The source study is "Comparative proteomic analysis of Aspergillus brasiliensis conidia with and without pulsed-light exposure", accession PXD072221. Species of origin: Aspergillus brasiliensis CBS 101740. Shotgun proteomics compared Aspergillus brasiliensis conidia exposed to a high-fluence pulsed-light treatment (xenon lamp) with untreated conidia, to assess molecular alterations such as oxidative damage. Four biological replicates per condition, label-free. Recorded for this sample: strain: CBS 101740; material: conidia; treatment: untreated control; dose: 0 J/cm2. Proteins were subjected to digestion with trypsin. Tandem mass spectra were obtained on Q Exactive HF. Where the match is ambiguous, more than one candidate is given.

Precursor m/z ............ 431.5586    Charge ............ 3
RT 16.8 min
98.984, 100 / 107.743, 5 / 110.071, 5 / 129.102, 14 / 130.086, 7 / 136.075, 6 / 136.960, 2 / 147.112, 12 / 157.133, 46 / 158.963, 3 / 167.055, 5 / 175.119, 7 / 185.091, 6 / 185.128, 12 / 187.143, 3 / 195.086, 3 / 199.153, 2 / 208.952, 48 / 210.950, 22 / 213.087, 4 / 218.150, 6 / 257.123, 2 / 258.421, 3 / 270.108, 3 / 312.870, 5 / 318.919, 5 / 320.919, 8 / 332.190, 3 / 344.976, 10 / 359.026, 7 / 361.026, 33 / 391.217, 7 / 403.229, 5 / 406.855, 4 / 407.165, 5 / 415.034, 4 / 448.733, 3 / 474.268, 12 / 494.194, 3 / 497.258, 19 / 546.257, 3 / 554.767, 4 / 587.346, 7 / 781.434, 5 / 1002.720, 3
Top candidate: ALDPDGHIAANAK - 0.99
Molecular formula: C55H89N17O19 | Error: +1.5 ppm | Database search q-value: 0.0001 | Protein match: DUF6987 domain-containing protein (ASPBRDRAFT_130294, A0A1L9UDQ2) | Residues: 893-905 | Order not shown by the fragments: A1-L2, G6-H7
Identified fragments:
a2	157.133
y10 2+	497.258
y1-H2O	129.102
b2	185.128
y5	474.268
y1	147.112
y6	587.346
y8 2+	391.217
y1-NH3	130.086
y2	218.150
PDGH internal	407.165
y4	403.229
immonium H	110.071
y8	781.434
y11 2+	554.767
y3	332.190
PDG internal	270.108
y9 2+	448.733
y11-NH3 2+	546.257
AAN internal	257.123